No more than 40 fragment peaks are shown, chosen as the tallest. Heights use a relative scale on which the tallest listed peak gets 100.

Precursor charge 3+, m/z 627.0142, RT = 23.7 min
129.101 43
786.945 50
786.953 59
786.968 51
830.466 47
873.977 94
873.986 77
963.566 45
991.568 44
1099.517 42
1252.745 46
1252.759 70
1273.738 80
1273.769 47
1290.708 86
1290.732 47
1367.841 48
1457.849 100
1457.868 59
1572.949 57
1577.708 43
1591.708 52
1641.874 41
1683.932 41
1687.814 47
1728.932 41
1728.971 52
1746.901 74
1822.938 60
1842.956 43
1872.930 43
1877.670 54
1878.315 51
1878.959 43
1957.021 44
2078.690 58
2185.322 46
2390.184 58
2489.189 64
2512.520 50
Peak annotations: b17++ = 873.977 | b12 = 1273.738 | b14 = 1457.868 | b15++ = 786.945 | b16++ = 830.466 | b17-H2O = 1728.932
Putative peptide: GPKPVVFLQHGLLADSSN
How sure: 80%
Neutral mass: 1878.021 Da

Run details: The material is from Homo sapiens. Experimental condition: run type: fraction series; material: HLA-homozygous B lymphoblastoid cells; medium: RPMI with 15% fetal bovine serum and sodium pyruvate; extract: HLA-DQ-bound peptides (SPVL3 antibody affinity eluate); fraction: RP-HPLC fraction 22. Enzyme: none (no digestion step). MS used: TripleTOF 5600.